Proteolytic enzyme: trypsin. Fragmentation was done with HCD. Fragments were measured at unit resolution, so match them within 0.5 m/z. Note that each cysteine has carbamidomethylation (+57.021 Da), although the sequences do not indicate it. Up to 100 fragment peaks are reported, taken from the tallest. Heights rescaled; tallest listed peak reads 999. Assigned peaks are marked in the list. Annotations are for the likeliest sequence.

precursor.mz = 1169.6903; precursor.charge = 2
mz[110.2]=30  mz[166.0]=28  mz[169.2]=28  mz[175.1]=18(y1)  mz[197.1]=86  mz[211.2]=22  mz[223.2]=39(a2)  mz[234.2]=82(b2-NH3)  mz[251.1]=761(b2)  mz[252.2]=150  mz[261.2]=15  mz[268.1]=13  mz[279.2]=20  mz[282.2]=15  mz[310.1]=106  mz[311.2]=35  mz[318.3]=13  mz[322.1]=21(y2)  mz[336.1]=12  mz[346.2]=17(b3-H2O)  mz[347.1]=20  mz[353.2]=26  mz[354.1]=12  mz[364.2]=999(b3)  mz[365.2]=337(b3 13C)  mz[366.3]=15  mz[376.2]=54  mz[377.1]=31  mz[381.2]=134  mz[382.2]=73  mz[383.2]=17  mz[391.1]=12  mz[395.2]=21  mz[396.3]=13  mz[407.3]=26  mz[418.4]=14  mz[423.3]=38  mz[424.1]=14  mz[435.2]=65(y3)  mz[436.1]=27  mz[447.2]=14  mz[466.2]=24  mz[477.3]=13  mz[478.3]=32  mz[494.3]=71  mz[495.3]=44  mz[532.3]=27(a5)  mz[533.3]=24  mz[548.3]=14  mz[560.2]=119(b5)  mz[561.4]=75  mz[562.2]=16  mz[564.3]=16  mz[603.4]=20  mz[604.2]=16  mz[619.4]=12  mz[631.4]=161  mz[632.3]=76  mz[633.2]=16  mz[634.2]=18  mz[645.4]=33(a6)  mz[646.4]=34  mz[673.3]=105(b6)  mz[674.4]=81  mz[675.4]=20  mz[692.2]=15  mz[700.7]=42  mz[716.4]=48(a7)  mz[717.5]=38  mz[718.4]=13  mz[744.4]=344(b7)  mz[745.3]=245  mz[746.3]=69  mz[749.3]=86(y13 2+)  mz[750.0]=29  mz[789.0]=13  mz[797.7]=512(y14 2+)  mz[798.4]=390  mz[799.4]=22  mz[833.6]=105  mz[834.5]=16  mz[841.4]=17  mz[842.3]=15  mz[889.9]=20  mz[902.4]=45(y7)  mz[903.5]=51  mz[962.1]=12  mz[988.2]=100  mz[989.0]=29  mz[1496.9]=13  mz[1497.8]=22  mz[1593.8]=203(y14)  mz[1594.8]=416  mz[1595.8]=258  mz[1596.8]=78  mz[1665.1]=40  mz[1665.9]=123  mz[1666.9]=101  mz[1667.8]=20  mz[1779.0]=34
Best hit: LHIPVIAPPPSLAEPLKELFR at M+1
Probability correct: 0.99
Modifications: none
Molecular formula: C112H181N27O27
Calculated mass: 2336.3620 Da
Backbone bonds with an ion: 10 of 20
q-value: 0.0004